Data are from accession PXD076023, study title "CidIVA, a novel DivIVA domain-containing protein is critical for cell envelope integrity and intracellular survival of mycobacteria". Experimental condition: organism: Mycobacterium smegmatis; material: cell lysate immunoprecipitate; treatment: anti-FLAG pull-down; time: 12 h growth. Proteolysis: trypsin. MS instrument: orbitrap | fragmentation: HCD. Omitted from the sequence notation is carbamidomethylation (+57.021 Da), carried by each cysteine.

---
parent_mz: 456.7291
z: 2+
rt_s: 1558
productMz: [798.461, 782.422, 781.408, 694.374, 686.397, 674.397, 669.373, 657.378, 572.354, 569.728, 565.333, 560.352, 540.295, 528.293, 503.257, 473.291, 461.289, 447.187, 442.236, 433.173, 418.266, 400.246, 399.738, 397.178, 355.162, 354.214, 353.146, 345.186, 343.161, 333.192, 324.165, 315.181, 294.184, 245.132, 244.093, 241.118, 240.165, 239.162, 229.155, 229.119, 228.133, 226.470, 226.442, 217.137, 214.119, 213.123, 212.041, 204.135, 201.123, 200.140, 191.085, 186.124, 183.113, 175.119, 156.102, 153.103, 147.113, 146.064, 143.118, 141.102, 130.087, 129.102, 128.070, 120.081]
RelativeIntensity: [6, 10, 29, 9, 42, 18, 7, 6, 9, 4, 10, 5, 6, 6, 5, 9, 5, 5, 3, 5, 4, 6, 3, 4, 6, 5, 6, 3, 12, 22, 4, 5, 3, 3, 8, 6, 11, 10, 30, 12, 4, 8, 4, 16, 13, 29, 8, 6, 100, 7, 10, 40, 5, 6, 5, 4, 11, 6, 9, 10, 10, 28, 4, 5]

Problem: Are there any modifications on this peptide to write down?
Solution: No modifications to list.

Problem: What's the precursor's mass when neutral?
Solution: The value is 911.444 Da, the product of (m/z − 1.00728) and 2.

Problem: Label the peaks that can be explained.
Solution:
imm. F: 120.081
y1-H2O: 129.102
y1-NH3: 130.087
y1: 147.113
y2-H2O: 186.124
a2: 191.085
y4-NH3++: 201.123
y2: 204.135
y4: 418.266
y5: 565.333
y6: 694.374
y7: 781.408

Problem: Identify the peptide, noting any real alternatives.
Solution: MSEFTLGK (confidence 0.99)

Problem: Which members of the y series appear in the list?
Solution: y1, y2, y4, y5, y6 and y7.